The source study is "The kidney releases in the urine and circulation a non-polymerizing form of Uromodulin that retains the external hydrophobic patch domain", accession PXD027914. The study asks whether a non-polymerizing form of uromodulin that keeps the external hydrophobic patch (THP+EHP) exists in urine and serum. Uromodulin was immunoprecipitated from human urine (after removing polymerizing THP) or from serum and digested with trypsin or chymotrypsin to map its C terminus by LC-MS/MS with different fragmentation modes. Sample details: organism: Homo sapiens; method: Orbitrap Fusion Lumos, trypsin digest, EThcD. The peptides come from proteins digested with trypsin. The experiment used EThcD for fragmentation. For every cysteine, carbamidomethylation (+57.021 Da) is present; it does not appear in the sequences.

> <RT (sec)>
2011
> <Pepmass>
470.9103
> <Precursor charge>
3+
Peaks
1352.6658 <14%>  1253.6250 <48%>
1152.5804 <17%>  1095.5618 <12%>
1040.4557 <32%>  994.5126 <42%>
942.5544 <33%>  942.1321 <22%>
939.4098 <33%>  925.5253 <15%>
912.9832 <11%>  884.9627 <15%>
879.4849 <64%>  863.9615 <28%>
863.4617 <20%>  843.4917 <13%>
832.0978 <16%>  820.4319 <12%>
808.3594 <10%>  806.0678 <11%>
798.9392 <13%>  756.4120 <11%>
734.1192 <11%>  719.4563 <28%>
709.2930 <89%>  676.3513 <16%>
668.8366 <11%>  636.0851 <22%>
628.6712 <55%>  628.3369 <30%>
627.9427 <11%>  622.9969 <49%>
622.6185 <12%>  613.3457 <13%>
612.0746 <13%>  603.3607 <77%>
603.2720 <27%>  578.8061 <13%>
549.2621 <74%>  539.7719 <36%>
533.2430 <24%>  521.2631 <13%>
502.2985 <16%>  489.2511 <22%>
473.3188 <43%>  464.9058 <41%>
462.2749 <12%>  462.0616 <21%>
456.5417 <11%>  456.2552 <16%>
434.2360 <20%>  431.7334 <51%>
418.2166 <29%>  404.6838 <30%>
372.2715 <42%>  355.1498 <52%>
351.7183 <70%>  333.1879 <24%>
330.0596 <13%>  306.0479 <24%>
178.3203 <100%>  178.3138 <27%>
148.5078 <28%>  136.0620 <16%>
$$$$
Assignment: RVVTFVCDTGTR (prob. 99%)
Chemical formula: C59H99N19O19S
Monoisotopic mass: 1409.7085 Da
Matched intensity: 55%
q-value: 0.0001
Residues the ladder does not order: R1-V3
Assigned peaks:
mz,ion
333.19,y3
434.24,y4
549.26,y5
709.29,y6
355.15,y6++
808.36,y7
404.68,y7++
418.22,z4
533.24,z5
939.41,z8
1040.46,z9
603.36,b5
351.72,b6++
431.73,b7++
489.25,b8++
539.77,b9++
372.27,c3
473.32,c4
719.46,c6
879.48,c7
994.51,c8
1095.56,c9
1152.58,c10
1253.63,c11
464.91,p-H2O+++